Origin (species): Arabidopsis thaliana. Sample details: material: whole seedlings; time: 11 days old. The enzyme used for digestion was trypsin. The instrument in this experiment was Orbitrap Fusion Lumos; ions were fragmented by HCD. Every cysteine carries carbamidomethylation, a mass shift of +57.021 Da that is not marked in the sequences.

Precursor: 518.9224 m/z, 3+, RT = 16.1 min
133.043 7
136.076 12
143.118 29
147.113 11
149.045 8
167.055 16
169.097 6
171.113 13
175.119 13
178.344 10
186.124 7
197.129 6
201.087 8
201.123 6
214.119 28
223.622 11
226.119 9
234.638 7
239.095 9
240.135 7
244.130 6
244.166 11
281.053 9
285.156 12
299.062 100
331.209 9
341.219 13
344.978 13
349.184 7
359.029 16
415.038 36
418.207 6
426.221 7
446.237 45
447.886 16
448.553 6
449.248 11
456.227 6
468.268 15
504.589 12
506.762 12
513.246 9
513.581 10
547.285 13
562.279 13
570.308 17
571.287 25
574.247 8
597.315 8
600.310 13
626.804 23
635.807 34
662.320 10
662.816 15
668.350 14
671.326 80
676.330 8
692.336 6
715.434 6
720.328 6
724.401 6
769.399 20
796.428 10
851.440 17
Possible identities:
1. (carb)-GLAEEDKTAEHGVR	medium
Annotation:
133.043 7 ?
136.076 12 ?
143.118 29 ?
147.113 11 ?
149.045 8 ?
167.055 16 ?
169.097 6 ?
171.113 13 ?
175.119 13 y1
178.344 10 ?
186.124 7 a2
197.129 6 ?
201.087 8 ?
201.123 6 ?
214.119 28 b2
223.622 11 ?
226.119 9 ?
234.638 7 y4^2
239.095 9 ?
240.135 7 ?
244.130 6 ?
244.166 11 ?
281.053 9 ?
285.156 12 b3
299.062 100 ?
331.209 9 y3
341.219 13 ?
344.978 13 ?
349.184 7 ?
359.029 16 ?
415.038 36 ?
418.207 6 ?
426.221 7 ?
446.237 45 ?
447.886 16 y12^3
448.553 6 ?
449.248 11 y8^2
456.227 6 ?
468.268 15 y4
504.589 12 ?
506.762 12 y9^2
513.246 9 prec-17^3
513.581 10 prec-17^3 isotope
547.285 13 ?
562.279 13 y10-18^2
570.308 17 ?
571.287 25 y10^2
574.247 8 ?
597.315 8 y5
600.310 13 ?
626.804 23 y11-18^2
635.807 34 y11^2
662.320 10 y12-18^2
662.816 15 y12-17^2
668.350 14 y6
671.326 80 y12^2
676.330 8 ?
692.336 6 ?
715.434 6 ?
720.328 6 ?
724.401 6 ?
769.399 20 y7
796.428 10 ?
851.440 17 ?